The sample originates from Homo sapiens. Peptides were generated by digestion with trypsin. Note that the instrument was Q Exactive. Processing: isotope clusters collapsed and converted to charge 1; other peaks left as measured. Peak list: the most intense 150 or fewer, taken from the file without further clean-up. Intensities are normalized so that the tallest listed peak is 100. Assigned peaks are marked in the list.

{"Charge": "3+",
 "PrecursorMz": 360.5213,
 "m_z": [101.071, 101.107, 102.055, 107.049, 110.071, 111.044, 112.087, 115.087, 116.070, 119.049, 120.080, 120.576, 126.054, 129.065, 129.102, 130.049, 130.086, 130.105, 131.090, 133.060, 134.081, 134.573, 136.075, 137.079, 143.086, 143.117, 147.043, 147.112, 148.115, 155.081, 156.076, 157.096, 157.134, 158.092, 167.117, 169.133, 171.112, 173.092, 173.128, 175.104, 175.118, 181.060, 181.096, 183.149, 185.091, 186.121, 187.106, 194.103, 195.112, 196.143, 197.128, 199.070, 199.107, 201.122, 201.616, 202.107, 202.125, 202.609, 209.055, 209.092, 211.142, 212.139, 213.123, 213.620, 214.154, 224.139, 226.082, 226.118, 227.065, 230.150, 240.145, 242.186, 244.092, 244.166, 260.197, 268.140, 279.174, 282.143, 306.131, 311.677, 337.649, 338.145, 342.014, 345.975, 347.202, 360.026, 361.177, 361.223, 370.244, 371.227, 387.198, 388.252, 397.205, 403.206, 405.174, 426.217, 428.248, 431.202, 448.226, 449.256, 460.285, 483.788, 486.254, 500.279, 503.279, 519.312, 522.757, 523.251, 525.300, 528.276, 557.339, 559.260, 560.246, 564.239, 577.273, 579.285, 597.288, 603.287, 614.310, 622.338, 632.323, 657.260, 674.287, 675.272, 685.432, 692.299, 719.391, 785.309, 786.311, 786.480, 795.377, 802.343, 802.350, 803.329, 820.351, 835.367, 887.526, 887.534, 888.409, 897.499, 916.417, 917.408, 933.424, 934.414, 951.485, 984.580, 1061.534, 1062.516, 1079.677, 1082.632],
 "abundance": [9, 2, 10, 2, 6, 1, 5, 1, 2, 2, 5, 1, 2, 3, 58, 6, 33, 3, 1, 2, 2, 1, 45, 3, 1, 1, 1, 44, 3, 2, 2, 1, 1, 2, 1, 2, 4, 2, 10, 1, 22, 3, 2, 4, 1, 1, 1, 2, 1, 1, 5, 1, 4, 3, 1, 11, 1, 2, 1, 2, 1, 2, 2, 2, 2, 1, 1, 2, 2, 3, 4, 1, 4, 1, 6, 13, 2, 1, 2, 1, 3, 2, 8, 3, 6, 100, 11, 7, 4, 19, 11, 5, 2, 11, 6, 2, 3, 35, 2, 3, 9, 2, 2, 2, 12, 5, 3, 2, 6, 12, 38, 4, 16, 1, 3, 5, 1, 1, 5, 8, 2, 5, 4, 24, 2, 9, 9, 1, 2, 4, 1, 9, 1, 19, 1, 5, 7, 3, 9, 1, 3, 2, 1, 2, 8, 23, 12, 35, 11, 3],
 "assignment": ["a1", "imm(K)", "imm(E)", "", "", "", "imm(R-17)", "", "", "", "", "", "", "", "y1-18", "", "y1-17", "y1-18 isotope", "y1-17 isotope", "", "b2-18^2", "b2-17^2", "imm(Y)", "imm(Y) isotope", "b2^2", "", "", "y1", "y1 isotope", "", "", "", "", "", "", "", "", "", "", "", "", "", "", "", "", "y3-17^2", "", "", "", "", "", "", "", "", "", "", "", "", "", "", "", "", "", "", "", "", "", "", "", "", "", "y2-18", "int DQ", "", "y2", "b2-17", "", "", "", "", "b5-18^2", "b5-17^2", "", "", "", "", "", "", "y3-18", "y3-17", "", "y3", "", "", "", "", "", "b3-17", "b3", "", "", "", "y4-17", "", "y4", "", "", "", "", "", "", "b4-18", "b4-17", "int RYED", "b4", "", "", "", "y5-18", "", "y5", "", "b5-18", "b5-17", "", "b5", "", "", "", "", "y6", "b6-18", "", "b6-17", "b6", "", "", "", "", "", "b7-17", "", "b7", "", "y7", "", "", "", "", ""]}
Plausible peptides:
1. QRYEDQLK (confident, 99%)
PTMs: none
Precursor mass error: +1.2 ppm
Matched intensity: 43%
Bond coverage: 7 of 7
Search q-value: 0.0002
Neutral mass: 1078.542 Da
Residues the ladder does not order: none